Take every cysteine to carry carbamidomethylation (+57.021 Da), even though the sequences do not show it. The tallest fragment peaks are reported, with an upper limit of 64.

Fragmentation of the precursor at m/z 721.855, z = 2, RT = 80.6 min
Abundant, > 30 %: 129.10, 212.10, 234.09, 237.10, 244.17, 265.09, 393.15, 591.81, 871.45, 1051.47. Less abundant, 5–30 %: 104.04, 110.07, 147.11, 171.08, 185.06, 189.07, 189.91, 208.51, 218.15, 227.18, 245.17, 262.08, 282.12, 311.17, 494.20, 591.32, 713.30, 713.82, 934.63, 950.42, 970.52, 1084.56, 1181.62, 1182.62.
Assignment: CTPNVGTGQNAVPK (confidence 0.90)
PTMs: only the fixed ones
Monoisotopic mass: 1441.6984 Da
Share of listed intensity explained: 48%
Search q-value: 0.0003
Source protein: Aminopeptidase (TRIADDRAFT_442, B3RU69)
Location: 831-844
Order not fixed by the main ion series: C1-T2, G6-V12
Annotation: y1-H2O at 129.10; y1 at 147.11; a2 at 234.09; y2 at 244.17; b2 at 262.08; int PNV at 311.17; y12²⁺ at 591.32; y12²⁺ iso1 at 591.81; b7-NH3 at 713.30; y9 at 871.45; y10 at 970.52; y11 at 1084.56; y12 at 1181.62; y12 iso1 at 1182.62

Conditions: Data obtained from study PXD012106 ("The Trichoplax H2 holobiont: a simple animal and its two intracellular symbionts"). Species of origin: Trichoplax sp. H2. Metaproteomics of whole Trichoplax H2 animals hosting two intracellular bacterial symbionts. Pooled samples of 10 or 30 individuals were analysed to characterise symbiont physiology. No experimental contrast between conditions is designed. Recorded for this sample: material: whole animals. Proteins were cut into peptides with trypsin. Fragmentation: HCD; instrument: Q Exactive.